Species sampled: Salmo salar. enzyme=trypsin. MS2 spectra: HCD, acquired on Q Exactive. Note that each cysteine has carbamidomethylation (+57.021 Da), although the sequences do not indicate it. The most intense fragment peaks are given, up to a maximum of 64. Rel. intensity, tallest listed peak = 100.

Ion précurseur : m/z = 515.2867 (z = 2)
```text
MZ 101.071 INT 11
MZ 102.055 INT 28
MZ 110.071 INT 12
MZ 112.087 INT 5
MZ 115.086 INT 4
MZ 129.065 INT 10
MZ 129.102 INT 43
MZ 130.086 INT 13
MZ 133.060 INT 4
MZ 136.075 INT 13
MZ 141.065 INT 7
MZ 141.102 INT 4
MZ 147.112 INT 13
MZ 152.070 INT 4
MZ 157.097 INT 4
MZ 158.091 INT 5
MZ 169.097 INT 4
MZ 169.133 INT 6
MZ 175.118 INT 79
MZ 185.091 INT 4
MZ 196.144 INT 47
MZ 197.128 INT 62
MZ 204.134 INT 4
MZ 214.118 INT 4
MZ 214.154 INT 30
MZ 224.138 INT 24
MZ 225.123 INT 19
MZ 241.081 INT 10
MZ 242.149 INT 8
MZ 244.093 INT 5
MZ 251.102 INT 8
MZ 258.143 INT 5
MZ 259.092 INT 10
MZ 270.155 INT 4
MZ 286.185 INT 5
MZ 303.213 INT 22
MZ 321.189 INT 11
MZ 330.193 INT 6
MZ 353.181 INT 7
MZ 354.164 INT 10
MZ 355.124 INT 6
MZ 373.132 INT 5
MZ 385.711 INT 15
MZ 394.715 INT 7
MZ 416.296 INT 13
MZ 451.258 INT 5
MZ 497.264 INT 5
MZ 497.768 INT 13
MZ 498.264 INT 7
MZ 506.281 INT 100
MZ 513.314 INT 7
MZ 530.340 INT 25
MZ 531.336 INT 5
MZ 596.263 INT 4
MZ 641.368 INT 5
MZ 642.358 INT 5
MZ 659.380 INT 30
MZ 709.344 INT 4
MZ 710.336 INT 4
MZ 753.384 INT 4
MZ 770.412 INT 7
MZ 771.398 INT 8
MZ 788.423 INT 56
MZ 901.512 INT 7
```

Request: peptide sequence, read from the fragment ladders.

With m/z 515.2867 and charge 2+, the precursor has a neutral mass of 1028.559 Da.

y ladder as read from the C-terminus, with water plus a proton (19.018) as the base:
y1 175.118: +156.100 = R
y2 303.213: +128.095 = K
y3 416.296: +113.083 = L/I
y4 530.340: +114.044 = N
y5 659.380: +129.040 = E
y6 788.423: +129.043 = E
y7 901.512: +113.089 = L/I
Last y ion to MH+: 128.05 = Q

Sequence matched: QLEENIKR (theoretical mass 1028.561 Da). Note that the steps do not separate L from I.

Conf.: 0.99
Matched peaks:
101.071	a1
102.055	E immonium
112.087	R-NH3 immonium
158.091	y1-NH3
175.118	y1
214.154	a2
224.138	b2-H2O
225.123	b2-NH3
241.081	EE-H2O internal
242.149	b2
244.093	EN internal
259.092	EE internal
286.185	y2-NH3
303.213	y2
321.189	y5-H2O²⁺
330.193	y5²⁺
353.181	b3-H2O
354.164	b3-NH3
355.124	EEN-H2O internal
373.132	EEN internal
385.711	y6-H2O²⁺
394.715	y6²⁺
416.296	y3
451.258	y7²⁺
506.281	p-H2O²⁺
513.314	y4-NH3
530.340	y4
596.263	b5-H2O
641.368	y5-H2O
642.358	y5-NH3
659.380	y5
709.344	b6-H2O
710.336	b6-NH3
770.412	y6-H2O
771.398	y6-NH3
788.423	y6
901.512	y7